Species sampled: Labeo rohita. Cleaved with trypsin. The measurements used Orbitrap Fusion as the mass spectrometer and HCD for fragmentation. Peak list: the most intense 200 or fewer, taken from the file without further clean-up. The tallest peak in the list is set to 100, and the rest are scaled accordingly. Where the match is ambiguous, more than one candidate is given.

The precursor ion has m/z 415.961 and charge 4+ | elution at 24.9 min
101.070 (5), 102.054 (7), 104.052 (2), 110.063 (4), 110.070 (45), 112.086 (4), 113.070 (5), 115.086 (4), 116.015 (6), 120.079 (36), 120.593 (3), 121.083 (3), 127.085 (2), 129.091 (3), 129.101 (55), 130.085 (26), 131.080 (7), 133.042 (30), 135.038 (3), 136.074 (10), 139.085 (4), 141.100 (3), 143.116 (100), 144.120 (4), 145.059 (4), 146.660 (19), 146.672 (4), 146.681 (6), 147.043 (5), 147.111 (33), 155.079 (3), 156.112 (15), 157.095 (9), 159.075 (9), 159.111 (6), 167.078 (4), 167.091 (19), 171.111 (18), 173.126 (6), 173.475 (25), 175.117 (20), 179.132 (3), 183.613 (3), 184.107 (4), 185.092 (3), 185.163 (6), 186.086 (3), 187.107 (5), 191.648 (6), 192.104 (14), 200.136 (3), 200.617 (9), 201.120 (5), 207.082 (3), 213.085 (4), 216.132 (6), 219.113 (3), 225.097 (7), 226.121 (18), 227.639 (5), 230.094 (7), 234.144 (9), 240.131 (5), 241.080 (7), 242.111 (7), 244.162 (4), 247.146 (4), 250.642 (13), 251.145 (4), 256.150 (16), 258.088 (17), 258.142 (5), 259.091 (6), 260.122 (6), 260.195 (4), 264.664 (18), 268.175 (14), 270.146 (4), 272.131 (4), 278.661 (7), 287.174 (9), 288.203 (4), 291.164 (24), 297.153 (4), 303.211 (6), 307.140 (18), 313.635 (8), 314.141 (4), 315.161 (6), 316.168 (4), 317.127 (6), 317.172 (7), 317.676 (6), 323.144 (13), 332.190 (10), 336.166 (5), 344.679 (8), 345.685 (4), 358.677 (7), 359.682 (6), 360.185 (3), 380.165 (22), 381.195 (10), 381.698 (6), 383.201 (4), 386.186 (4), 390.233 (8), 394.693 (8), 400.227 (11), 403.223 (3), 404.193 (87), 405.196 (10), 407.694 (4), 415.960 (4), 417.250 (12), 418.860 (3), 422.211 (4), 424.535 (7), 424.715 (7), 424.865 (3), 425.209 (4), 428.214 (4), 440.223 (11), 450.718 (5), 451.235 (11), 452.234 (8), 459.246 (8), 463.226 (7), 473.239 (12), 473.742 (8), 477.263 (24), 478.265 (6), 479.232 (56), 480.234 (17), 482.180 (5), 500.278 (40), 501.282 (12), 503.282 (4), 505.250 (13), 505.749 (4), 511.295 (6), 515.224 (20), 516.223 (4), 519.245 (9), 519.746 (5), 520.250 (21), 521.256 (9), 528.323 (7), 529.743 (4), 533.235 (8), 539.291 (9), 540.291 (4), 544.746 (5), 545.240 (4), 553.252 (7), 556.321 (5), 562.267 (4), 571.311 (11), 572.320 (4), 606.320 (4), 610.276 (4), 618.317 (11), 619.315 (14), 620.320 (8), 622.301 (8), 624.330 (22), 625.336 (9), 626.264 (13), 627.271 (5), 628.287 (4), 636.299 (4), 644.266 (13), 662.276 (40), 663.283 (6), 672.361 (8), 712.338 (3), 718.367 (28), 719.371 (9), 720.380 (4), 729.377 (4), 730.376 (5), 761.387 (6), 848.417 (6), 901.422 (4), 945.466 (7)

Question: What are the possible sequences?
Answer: KRN[+0.9840]GVC[+57.0215]PSHFSVGSK (confident)

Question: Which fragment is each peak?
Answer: y1-18 129.10, H immonium 110.07, F immonium 120.08, y1 147.11, C(cam) immonium 133.04, y1-17 130.09, y5 477.26, y3 291.16, y6 624.33, b3-17^2 192.10, b2-17 268.18, y9^2 473.24, b4-17 440.22, b3 400.23, y7^2 381.20, y2 234.14, b3^2 200.62, b9^2 519.25, b5-17 539.29, y6 13C 625.34, y9^2 13C 473.74, y4 390.23, y12-18^2 622.30, y5-18 459.25, y9 945.47, b11^3 424.54, b5^2 278.66, y10^2 553.25, y8^2 424.72, b6^2 358.68, a5 528.32, y7 761.39, y8 848.42, int. GVC[+57.0215] 317.13, y5 13C 478.27, y2-18 216.13, y7^2 13C 381.70, int. C[+57.0215]PSH 482.18, b3^2 13C 201.12, b5 556.32, y4-17^2 187.11, b8^2 450.72, y10-17^2 544.75, b9^2 13C 519.75, b3-17 383.20, b5-17 13C 540.29, R-17 immonium 112.09, y6-18 606.32, parent^4 415.96, b11^2 636.30, b5-17^2 270.15, F immonium 13C 121.08

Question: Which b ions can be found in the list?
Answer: b3, b5, b6, b8, b9 and b11.